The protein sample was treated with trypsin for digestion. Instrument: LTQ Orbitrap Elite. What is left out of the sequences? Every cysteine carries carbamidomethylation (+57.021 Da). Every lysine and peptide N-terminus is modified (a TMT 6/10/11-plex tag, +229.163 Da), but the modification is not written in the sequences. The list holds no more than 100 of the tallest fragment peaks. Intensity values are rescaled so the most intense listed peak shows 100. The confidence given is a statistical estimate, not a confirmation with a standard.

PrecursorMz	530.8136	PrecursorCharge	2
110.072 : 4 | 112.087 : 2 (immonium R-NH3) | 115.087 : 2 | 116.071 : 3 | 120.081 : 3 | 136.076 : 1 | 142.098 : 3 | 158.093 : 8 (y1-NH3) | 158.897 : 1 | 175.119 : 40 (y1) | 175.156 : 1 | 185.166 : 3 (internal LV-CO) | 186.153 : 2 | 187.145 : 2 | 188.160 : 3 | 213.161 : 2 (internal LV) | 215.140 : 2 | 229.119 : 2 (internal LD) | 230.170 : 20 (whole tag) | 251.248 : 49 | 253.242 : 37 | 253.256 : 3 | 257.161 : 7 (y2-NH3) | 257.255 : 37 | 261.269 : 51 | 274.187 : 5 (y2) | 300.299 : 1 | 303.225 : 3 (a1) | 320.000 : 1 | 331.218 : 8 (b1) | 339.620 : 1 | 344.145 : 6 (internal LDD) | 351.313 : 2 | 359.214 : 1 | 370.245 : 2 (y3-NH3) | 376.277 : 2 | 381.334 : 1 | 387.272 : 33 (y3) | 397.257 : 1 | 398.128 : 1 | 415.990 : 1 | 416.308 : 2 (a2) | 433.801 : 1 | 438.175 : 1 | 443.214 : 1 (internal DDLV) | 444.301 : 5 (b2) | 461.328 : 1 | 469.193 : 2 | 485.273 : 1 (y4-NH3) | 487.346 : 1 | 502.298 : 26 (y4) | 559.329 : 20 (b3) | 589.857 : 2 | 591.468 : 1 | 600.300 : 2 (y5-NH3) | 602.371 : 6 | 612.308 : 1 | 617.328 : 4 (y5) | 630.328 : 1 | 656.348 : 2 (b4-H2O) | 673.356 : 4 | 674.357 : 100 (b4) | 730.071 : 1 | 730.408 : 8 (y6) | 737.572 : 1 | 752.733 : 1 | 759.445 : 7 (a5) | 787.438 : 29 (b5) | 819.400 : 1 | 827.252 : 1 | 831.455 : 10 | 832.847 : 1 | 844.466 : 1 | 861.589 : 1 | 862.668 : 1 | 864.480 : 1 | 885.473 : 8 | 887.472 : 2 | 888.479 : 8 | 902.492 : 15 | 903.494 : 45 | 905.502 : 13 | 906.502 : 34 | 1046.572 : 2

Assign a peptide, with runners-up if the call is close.
TLDDLVR
Confidence: 0.99

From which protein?
NADP-dependent oxidoreductase domain-containing protein (MGAL_10B063621, A0A8B6GN13), residues 156 to 162 (not unique: other genes encoding it, 1).

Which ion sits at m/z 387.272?
The identity of the m/z 387.272 peak is y3: the last 3 residues (LVR), charge 1+.

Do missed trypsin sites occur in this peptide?
None were missed.